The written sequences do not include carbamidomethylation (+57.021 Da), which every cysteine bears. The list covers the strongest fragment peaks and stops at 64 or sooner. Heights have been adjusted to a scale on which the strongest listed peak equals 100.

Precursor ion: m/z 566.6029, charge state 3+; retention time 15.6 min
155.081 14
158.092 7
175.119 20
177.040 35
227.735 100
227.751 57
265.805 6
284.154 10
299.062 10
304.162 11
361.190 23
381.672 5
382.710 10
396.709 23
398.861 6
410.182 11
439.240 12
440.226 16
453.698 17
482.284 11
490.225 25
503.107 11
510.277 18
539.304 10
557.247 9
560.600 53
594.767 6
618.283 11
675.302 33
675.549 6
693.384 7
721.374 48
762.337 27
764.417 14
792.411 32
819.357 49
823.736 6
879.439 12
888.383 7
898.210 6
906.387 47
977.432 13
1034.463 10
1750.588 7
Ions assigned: y_1 +R 175.119 | y_2 +E 304.162 | y_4 +GE 490.225 | y_5 +Q 618.283 | y_6 +G 675.302 | y_7 +S 762.337 | y_7++ 381.672 | y_8 +G 819.357 | y_8++ 410.182 | y_9 +S 906.387 | y_9++ 453.698 | y_10 +A 977.432 | y_13++ +GPG 594.767 | b_5 439.240 | b_6 +A 510.277 | b_7++ +G 284.154 | b_9 +PG 721.374 | b_9++ 361.190 | b_10 +A 792.411 | b_10++ 396.709 | b_11 +S 879.439 | b_11++ 440.226 | y_1-NH3 158.092 | y_9-H2O 888.383 | y_12-H2O++ 557.247 | a_6 482.284 | a_10 764.417 | precursor-H2O+++ 560.600 | GP internal 155.081
Likeliest peptide: RGPGAAGPGASGSGQGEER (99%)
Modified residues: none
Chemical formula: C66H108N26O27
Error: -0.5 ppm
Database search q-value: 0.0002

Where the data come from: Cleavage enzyme: trypsin. Which fragmentation method? HCD.